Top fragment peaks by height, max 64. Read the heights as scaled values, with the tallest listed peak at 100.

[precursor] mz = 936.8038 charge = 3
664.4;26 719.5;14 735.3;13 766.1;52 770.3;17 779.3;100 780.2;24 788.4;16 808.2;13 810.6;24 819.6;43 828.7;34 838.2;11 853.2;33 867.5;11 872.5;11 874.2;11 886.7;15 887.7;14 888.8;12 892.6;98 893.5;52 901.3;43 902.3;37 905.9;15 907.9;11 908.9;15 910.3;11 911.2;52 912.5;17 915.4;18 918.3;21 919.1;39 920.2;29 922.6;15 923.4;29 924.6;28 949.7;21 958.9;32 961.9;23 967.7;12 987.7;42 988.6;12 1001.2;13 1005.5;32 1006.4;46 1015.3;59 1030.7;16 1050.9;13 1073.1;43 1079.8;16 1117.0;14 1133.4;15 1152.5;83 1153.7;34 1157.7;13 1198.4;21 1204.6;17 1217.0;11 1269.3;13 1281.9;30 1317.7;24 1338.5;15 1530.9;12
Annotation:
664.4	y5
779.3	y6
892.6	y7
1005.5	y8
1152.5	y9
886.7	b8
987.7	b9
958.9	b18++
1073.1	b20++
1317.7	b24++
1338.5	y11 or y24-H2O++
780.2	y6 isotope
893.5	y7 isotope
988.6	b9 isotope
1153.7	y9 isotope
Assignment: DKLELSSITPN[+0.9840]TGISVFIIDC[+57.0215]EEAR - 0.70

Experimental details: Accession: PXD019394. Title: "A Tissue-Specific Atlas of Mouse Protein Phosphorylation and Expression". The specimen is from Mus musculus. Protease for the digest: trypsin. Instrument: LTQ Orbitrap, CID. Low-resolution MS/MS; allow 0.5 m/z on fragment masses.